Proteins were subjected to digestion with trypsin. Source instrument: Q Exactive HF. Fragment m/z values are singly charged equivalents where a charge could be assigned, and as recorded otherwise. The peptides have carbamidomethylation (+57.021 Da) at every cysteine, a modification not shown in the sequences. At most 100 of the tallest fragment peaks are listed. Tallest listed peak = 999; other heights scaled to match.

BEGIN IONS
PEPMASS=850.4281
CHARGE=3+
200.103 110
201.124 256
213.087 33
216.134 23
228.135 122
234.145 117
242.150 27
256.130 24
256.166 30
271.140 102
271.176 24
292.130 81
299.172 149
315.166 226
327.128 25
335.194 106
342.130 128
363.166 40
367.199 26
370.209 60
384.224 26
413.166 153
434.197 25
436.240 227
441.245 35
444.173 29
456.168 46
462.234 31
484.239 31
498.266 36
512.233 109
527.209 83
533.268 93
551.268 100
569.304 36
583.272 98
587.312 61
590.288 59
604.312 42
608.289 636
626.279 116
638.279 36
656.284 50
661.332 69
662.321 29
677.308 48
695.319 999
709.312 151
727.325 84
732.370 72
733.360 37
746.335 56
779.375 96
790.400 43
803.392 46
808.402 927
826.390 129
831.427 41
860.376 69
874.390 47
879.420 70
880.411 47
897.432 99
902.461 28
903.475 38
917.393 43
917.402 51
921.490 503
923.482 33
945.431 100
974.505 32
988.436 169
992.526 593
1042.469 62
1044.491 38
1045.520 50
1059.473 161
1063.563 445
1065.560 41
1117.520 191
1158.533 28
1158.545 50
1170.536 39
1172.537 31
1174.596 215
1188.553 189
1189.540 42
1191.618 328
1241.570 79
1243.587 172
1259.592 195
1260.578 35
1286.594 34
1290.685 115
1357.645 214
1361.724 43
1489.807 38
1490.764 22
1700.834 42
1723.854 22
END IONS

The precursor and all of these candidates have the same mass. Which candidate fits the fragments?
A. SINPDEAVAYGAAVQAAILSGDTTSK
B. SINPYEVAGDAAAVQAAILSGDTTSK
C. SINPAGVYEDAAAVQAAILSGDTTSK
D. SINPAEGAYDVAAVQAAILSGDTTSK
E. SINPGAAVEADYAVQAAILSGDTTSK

A, which is SINPDEAVAYGAAVQAAILSGDTTSK.

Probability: 99%
Interpreted peaks:
int(QA): 200.103
b2: 201.124
int(PD): 213.087
y2-H2O: 216.134
int(IN): 228.135
y2: 234.145
int(AVA): 242.150
int(AAI): 256.166
int(QAA): 271.140
int(AYG): 292.130
int(AVQ): 299.172
b3: 315.166
int(NPD): 327.128
y3: 335.194
int(PDE): 342.130
int(AYGA): 363.166
int(AAVQ): 370.209
int(QAAI): 384.224
int(PDEA): 413.166
y4: 436.240
int(PDEAV): 512.233
y5: 551.268
int(PDEAVA): 583.272
y12-H2O^2: 587.312
y6: 608.289
b6-H2O: 638.279
b6: 656.284
y7-H2O: 677.308
y7: 695.319
b7-H2O: 709.312
b7: 727.325
y8-H2O: 790.400
y8: 808.402
b8: 826.390
b9-H2O: 879.420
b9-NH3: 880.411
b9: 897.432
y9-H2O: 903.475
y9: 921.490
y10-H2O: 974.505
y10: 992.526
y11: 1063.563
b11: 1117.520
b12-H2O: 1170.536
y12-NH3: 1174.596
b12: 1188.553
y12: 1191.618
b13-H2O: 1241.570
b13: 1259.592
y13: 1290.685
y14: 1361.724